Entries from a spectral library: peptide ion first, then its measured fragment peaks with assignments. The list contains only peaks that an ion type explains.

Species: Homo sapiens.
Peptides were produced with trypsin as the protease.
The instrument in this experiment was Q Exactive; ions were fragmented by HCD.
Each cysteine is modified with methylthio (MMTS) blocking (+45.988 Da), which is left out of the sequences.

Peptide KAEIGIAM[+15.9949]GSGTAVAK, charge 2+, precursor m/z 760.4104
129.103	75	y1-18
130.087	12	y1-17
147.113	40	y1
200.140	27	b2
218.150	58	y2
311.172	12	b3-18
317.218	15	y3
329.183	25	b3
414.273	20	a4
442.268	30	b4
499.290	12	b5
557.785	11	b12-18^2
584.378	13	a6
612.373	30	b6
683.411	14	b7
690.379	22	y8
728.415	100	precursor-64^2
751.412	12	precursor-18^2
751.910	12	precursor-18^2 13C
837.415	17	y9
844.457	25	y10-64
908.452	42	y10
1014.561	26	y12-64
1078.558	42	y12
1127.649	11	y13-64
1191.645	18	y13
1203.606	12	b13
1302.680	18	b14
1391.725	10	y15
Certainty: 99%

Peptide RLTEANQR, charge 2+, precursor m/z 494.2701
84.045	5	immonium E-18
86.097	9	immonium L/I
101.071	10	immonium Q
112.087	11	immonium R-17
157.108	17	y1-18
158.092	8	y1-17
175.119	33	y1
485.267	22	precursor-18^2
485.758	100	precursor-17^2
488.255	13	y4
500.285	14	b4
571.317	9	b5
685.361	13	b6
718.339	13	y6
785.423	5	a7
813.428	11	b7
814.417	10	y7-17
831.432	20	y7
Certainty: 99%

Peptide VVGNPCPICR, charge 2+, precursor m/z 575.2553
86.097	100	immonium L/I
87.056	12	immonium N
171.149	100	a2
172.072	10	int. GN
175.119	19	y1
199.144	57	b2
256.166	13	b3
271.140	12	int. VGN
390.655	13	y6^2
534.254	23	y4
780.302	82	y6
951.366	69	y8
Certainty: 99%

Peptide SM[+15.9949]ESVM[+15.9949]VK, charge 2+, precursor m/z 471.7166
72.082	30	immonium V
84.081	43	immonium K-17
129.102	65	y1-18
130.087	28	y1-17
147.113	75	y1
171.077	78	b2-64
235.075	85	b2
246.181	40	y2
364.117	14	b3
393.217	22	y3
396.202	29	y7-64^2
428.203	25	y7^2
439.718	94	precursor-64^2
492.285	14	y4
515.320	22	y5-64
579.317	50	y5
644.362	59	y6-64
690.349	23	y6-18
708.360	100	y6
Certainty: 99%